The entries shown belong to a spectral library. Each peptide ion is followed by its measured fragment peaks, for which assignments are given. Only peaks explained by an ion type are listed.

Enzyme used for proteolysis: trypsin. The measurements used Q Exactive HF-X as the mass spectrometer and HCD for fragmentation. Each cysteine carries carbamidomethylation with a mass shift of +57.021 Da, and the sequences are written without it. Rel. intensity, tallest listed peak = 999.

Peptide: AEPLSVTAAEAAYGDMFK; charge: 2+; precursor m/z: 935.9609
1274.590;999 (y12)
1102.502;604 (y10)
1173.540;467 (y11)
298.180;453 (int. PLS)
1460.694;431 (y14)
1031.464;367 (y9)
835.920;351 (y16 2+)
902.419;342 (y8)
760.344;332 (y6)
298.143;332 (b3)
280.169;331 (int. PLS-H2O)
831.383;268 (y7)
1373.661;265 (y13)
147.115;228 (y1)
201.090;216 (b2)
579.324;206 (b6-H2O)
397.251;167 (int. PLSV)
173.095;158 (a2)
294.185;151 (y2)
411.230;138 (b4)
425.227;133 (y3)
120.083;121 (immonium F)
569.337;115 (int. PLSVTA)
Certainty: high

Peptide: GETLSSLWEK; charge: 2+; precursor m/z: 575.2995
749.394;999 (y6)
187.074;510 (b2)
187.147;410 (int. TL-CO)
159.079;370 (a2)
963.528;309 (y8)
288.124;295 (b3)
862.479;275 (y7)
270.113;271 (b3-H2O)
201.126;256 (int. LS)
173.131;243 (int. LS-CO)
462.241;240 (y3)
662.360;223 (y5)
147.115;210 (y1)
129.104;175 (y1-H2O)
215.142;169 (int. TL)
473.262;160 (y8-H2O 2+)
159.094;149 (immonium W)
276.159;143 (y2)
258.148;108 (y2-H2O)
102.057;104 (immonium E)
130.088;102 (y1-NH3)
566.296;81 (precursor-H2O 2+)
383.197;78 (b4-H2O)
731.378;54 (y6-H2O)
474.240;50 (int. SSLW)
197.131;42 (int. TL-H2O)
Certainty: high

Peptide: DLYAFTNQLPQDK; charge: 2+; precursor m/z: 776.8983
487.258;999 (y4)
136.078;822 (immonium Y)
120.083;400 (immonium F)
229.121;353 (b2)
392.187;343 (b3)
201.126;331 (a2)
943.498;280 (y8)
1090.571;271 (y9)
1161.605;204 (y10)
129.104;160 (y1-H2O)
463.226;148 (b4)
600.345;134 (y5)
842.450;128 (y7)
147.115;97 (y1)
235.111;93 (int. YA)
262.143;90 (y2)
226.121;73 (int. PQ)
469.247;68 (y4-H2O)
1324.685;62 (y11)
341.150;58 (int. PQD)
207.115;58 (int. YA-CO)
130.088;47 (y1-NH3)
Certainty: high

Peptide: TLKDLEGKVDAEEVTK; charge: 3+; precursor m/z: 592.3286
187.147;999 (a2)
129.104;754 (y1-H2O)
780.921;537 (y14 2+)
791.389;335 (y7)
716.873;275 (y13 2+)
890.459;266 (y8)
248.164;226 (y2)
521.284;188 (y14 3+ 13C)
215.142;182 (b2)
520.950;175 (y14 3+)
676.360;158 (y6)
147.115;157 (y1)
186.126;147 (int. GK)
538.294;124 (y10 2+)
659.359;110 (y12 2+)
458.267;91 (b4)
700.398;86 (b6)
130.088;82 (y1-NH3)
586.658;74 (precursor-H2O 3+ 13C)
347.233;71 (y3)
586.327;61 (precursor-H2O 3+)
486.265;61 (int. KDLE)
558.645;60 (y15 3+)
476.279;60 (y4)
187.075;54 (int. EG)
605.323;53 (y5)
201.127;53 (int. VT)
757.413;53 (b7)
492.800;49 (b9 2+)
772.413;48 (y14-NH3 2+)
1075.578;48 (y10)
445.161;45 (int. DAEE)
771.914;42 (y14-H2O 2+)
230.153;42 (y2-H2O)
714.874;41 (b13 2+)
229.121;40 (int. DL)
244.133;39 (int. KD)
707.865;39 (y13-H2O 2+)
571.352;37 (b5)
357.219;35 (int. LKD)
509.781;35 (y9 2+)
550.310;34 (b10 2+)
242.190;33 (int. LK)
483.791;31 (b9-H2O 2+)
Certainty: high